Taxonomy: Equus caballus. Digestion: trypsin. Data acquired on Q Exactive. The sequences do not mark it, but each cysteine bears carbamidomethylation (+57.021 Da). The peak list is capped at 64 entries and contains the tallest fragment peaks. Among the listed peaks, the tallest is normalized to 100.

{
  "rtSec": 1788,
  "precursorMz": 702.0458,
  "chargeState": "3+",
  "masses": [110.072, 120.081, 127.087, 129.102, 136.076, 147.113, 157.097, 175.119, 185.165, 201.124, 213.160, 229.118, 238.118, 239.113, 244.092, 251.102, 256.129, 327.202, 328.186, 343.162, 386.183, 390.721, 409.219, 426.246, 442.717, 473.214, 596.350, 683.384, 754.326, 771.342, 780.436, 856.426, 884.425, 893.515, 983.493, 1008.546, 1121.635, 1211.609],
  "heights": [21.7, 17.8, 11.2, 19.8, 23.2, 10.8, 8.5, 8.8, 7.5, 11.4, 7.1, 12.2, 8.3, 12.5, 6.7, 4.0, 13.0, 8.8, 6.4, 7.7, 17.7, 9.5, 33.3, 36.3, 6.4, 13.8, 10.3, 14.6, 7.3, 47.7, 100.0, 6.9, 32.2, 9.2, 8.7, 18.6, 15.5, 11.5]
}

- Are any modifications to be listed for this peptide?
  No, there is none to report.

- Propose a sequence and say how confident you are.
  1. THFSPSNIVLDLPSAVPGPR	99%

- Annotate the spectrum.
  780.436 [y8], 771.342 [b7], 426.246 [y4], 409.219 [y4-NH3], 884.425 [b8], 110.072 [immonium H], 1008.546 [y10], 120.081 [immonium F], 386.183 [b3], 1121.635 [y11], 683.384 [y7], 473.214 [b4], 256.129 [int(PSA)], 239.113 [b2], 229.118 [int(LD)], 1211.609 [b11], 201.124 [int(LD-CO)], 596.350 [y6], 390.721 [y8^2], 893.515 [y9], 327.202 [int(NIV)], 175.119 [y1], 983.493 [b9], 238.118 [int(PSA-H2O)], 185.165 [int(IV-CO)], 213.160 [int(IV)], 856.426 [a8], 328.186 [int(VLD)], 442.717 [b8^2]

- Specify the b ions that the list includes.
  b2, b3, b4, b7, b8, b9 and b11.

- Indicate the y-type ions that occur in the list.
  y1, y4, y6, y7, y8, y9, y10 and y11.

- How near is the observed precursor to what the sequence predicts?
  Compared with the calculated m/z (702.0444), the error amounts to +2.0 ppm.